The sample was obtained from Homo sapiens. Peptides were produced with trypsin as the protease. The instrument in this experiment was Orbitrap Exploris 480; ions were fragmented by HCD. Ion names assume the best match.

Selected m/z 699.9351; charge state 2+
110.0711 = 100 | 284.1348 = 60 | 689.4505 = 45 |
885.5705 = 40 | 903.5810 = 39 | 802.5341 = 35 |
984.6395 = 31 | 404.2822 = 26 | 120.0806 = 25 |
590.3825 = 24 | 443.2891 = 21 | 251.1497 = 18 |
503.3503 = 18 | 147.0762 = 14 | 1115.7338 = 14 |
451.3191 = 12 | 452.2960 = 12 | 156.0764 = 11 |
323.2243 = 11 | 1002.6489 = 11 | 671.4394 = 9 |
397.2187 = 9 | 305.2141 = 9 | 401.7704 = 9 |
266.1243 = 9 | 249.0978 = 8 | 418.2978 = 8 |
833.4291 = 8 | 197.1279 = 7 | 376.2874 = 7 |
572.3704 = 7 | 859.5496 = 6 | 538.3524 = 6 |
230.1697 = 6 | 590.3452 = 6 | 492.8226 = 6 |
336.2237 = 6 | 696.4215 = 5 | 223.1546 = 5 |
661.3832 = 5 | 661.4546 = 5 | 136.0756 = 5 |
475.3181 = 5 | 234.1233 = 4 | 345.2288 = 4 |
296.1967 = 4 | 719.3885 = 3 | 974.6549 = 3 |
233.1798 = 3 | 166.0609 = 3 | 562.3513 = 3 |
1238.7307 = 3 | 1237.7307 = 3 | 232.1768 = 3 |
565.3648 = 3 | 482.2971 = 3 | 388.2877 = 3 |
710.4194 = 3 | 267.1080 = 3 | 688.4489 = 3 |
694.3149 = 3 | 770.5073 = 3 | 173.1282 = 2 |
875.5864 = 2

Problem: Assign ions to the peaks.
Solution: {"y_1 +Q": 147.0762, "y_2 +H": 284.1348, "y_3 +L": 397.2187, "y_6 +LTV": 710.4194, "b_1 +(+304.21)-V": 404.2822, "b_2 +V": 503.3503, "b_3 +S": 590.3825, "b_4 +V": 689.4505, "b_5 +L": 802.5341, "b_6 +T": 903.5810, "b_7 +V": 1002.6489, "b_8 +L": 1115.7338, "y_2-H2O": 266.1243, "y_2-NH3": 267.1080, "b_3-H2O": 572.3704, "b_4-H2O": 671.4394, "b_6-H2O": 885.5705, "b_7-H2O": 984.6395, "a_1": 376.2874, "a_4": 661.4546, "a_6": 875.5864, "a_7": 974.6549, "int. LH-CO": 223.1546, "int. LH": 251.1497, "immonium H": 110.0711, "intact tag": 305.2141}

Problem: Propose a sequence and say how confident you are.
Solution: (+304.21)-VVSVLTVLHQ [near certain, 99%]

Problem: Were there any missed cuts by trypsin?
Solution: It has none.

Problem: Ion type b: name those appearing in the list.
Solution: b1, b2, b3, b4, b5, b6, b7 and b8.